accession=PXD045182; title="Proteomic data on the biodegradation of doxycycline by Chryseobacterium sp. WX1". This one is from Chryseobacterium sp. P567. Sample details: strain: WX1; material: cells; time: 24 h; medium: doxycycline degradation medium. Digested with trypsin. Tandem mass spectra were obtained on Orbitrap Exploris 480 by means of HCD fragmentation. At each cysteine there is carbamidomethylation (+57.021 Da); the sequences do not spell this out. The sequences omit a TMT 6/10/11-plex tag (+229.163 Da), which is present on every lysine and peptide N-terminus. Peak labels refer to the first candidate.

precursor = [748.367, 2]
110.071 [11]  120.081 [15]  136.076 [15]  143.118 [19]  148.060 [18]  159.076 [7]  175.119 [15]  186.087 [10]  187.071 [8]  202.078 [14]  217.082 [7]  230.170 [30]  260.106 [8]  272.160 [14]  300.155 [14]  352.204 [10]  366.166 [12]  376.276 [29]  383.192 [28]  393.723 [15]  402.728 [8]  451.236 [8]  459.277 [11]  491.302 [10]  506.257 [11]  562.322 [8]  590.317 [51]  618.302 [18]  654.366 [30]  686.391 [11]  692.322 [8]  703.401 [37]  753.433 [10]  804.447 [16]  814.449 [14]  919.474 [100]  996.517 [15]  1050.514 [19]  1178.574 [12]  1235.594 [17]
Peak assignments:
mz,ion
148.060,y1
186.087,internal QG
217.082,internal TD
230.170,cleaved tag
260.106,internal MQ
300.155,y3-H2O
459.277,b3
562.322,a4
590.317,b4
703.401,b5
804.447,b6
919.474,b7
1050.514,b8
1178.574,b9
1235.594,b10
Best match: TAGMLTDMQGIE
Confidence in the match: 0.99
Molecular formula: C59[13C]4H107N14[15N]O22S2
Share of listed intensity explained: 50%
Bond coverage: 9 of 11
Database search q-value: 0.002
Specificity: one end was not made by the enzyme